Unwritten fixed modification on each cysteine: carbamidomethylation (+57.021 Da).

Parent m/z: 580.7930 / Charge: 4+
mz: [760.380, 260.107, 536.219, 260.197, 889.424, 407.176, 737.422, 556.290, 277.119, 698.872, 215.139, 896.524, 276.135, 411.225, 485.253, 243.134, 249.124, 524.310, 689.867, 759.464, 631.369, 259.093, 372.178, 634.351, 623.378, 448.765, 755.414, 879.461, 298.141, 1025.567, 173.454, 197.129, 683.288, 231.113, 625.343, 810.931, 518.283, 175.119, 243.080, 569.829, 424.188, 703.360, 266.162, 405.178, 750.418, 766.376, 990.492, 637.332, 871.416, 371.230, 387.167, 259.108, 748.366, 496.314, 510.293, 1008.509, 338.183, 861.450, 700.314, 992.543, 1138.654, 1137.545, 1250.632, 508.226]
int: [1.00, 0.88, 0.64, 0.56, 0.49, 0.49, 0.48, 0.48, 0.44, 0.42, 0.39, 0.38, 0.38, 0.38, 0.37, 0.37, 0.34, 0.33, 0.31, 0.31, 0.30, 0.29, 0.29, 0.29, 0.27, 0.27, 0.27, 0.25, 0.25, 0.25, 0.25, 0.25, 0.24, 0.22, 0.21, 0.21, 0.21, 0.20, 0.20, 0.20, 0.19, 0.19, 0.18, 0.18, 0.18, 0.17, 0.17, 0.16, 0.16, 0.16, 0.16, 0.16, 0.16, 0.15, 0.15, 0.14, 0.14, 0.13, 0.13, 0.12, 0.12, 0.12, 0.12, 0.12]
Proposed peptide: MQFEFQIEELEHKIEELK
Match probability: 99%
Molecular formula: C105H162N24O33S
Monoisotopic mass: 2319.1457 Da
Explained intensity: 44%
Cleavages seen: 14 of 17
Protein match: Acetyl-coenzyme A carboxylase carboxyl transferase subunit alpha (accA, Q8RG99)
Neutral mass: 2319.143 Da
Order not shown by the fragments: M1-Q2, L17-K18
Fragment annotation: b2-NH3 243.08; b2 260.11; y2 260.20; y3-H2O 371.23; int(IEE) 372.18; int(QFE-H2O) 387.17; int(QFE) 405.18; b3 407.18; int(FEF) 424.19; y7^2+ 448.77; a4 508.23; y4 518.28; b4 536.22; y9^2+ 569.83; y10-H2O^2+ 625.34; y5 631.37; y10^2+ 634.35; b5 683.29; y11-H2O^2+ 689.87; y11^2+ 698.87; y12^2+ 755.41; y6 759.46; y13-NH3^2+ 810.93; y7 896.52; y8 1025.57; y9 1138.65
Apparently also in the isolation window: LPEALVNIEGFAFYR (3+), giving y1 175.12; y2 338.18; b4 411.23; y3 485.25; b5 524.31; y4 556.29; b6 623.38; y5 703.36; b7 737.42; y6 760.38; y7 889.42

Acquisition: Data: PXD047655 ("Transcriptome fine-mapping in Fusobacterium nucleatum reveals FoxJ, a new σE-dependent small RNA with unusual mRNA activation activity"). The analysed material came from Fusobacterium nucleatum subsp. nucleatum ATCC 23726. Sample details: strain: ATCC 23726; material: cells; genome: NZ_CP028109.1. For digestion, trypsin was used. Run on Orbitrap Fusion, fragmented with HCD.